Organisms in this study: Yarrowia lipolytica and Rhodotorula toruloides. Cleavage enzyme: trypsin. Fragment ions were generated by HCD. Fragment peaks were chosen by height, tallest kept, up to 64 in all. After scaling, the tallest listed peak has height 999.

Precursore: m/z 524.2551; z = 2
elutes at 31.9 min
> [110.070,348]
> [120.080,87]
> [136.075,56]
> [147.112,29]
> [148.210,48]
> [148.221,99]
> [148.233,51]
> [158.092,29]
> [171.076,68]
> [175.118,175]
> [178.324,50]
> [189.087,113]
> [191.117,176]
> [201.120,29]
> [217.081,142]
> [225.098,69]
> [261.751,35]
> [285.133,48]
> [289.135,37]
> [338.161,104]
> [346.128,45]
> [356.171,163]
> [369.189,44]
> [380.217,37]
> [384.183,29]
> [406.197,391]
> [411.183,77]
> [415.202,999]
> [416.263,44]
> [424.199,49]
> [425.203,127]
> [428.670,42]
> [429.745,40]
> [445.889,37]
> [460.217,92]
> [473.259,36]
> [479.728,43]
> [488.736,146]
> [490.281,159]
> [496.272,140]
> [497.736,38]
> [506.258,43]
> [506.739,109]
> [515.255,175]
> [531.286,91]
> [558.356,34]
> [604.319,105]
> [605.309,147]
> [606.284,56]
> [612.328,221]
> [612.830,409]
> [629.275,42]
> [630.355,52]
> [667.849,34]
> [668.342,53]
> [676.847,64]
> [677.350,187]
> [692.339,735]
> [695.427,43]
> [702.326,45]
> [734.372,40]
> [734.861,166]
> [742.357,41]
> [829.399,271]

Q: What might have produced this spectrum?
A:
  AFHSDALMR (0.99)

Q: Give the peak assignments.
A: y(1) (175.12) | y(4) (490.28) | y(5) (605.31) | y(6) (692.34) | y(7) (829.40) | y(7)^2+ (415.20) | y(8)^2+ (488.74) | b(3) (356.17) | b(6) (629.28) | b(7) (742.36) | y(1)-NH3 (158.09) | y(2)-NH3 (289.14) | y(4)-NH3 (473.26) | y(7)-H2O^2+ (406.20) | y(8)-H2O^2+ (479.73) | b(3)-H2O (338.16) | a(2) (191.12) | parent-H2O^2+ (515.26) | int HS (225.10) | int FH (285.13) | imm(H) (110.07) | imm(F) (120.08)

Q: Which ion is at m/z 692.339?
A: The signal at m/z 692.339 corresponds to y(6), namely the last 6 residues (SDALMR), charge 1+.

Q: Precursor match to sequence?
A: The expected m/z is 524.2557, making the error -1.1 ppm.

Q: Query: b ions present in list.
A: b3, b6 and b7.